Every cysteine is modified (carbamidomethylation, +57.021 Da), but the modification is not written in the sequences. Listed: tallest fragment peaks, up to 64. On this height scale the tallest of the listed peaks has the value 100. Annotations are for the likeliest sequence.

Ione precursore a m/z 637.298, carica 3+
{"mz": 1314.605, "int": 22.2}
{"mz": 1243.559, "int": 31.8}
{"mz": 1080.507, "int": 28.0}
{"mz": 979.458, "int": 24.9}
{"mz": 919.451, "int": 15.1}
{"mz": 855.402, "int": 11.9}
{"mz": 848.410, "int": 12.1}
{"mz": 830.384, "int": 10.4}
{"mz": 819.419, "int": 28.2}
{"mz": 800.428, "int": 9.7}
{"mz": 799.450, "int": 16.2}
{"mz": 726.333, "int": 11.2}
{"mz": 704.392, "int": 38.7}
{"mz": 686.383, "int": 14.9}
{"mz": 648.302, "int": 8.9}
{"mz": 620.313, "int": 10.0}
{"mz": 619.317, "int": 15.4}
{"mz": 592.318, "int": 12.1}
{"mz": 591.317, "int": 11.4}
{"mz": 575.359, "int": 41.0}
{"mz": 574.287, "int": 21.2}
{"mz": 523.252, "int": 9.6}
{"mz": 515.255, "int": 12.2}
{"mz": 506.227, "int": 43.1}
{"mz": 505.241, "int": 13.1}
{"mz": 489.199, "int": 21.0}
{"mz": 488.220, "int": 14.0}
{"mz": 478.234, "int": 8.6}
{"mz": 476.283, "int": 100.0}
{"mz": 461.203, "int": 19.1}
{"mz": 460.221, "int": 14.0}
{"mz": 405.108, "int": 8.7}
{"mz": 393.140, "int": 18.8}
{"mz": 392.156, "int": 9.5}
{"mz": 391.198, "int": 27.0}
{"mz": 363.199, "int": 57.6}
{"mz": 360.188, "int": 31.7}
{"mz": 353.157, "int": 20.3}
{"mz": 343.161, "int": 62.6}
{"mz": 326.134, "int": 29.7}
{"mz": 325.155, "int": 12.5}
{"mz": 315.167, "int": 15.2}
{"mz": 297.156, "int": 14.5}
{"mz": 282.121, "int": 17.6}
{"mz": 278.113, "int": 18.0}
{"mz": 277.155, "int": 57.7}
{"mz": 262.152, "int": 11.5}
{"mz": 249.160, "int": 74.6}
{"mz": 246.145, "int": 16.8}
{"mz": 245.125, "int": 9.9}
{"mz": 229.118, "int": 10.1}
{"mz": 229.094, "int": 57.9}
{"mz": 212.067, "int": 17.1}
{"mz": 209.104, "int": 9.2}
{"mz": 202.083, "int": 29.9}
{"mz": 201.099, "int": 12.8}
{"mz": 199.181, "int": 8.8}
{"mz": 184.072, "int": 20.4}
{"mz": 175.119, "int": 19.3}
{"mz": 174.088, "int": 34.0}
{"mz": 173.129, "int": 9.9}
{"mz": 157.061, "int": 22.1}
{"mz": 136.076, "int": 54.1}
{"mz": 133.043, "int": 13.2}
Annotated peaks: y1 (175.12) | y2 (262.15) | y3 (363.20) | y4 (476.28) | y5 (575.36) | y6 (704.39) | y7 (819.42) | y8 (979.46) | y9 (1080.51) | y10 (1243.56) | y11 (1314.61) | y12 2+ (726.33) | b2 (202.08) | b3 (315.17) | b8 (830.38) | y2-NH3 (245.13) | y6-H2O (686.38) | b2-H2O (184.07) | b3-H2O (297.16) | b7-H2O 2+ (325.16) | a2 (174.09) | internal HA (209.10) | internal EV (229.12) | internal GSH (282.12) | internal GSHA (353.16) | internal CDE (405.11) | imm C(cam) (133.04) | imm Y (136.08)
Sequences that fit:
1. NSIGSHAYTCDEVITSR 99%
Elemental formula: C78H124N24O30S
Theoretical neutral mass: 1908.8636 Da
Explained intensity: 48%
Observed mass: 1908.872 Da
Residues whose order the peaks leave open: N1-S2, G4-S5

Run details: The protein sample was treated with trypsin for digestion. Acquired with HCD fragmentation.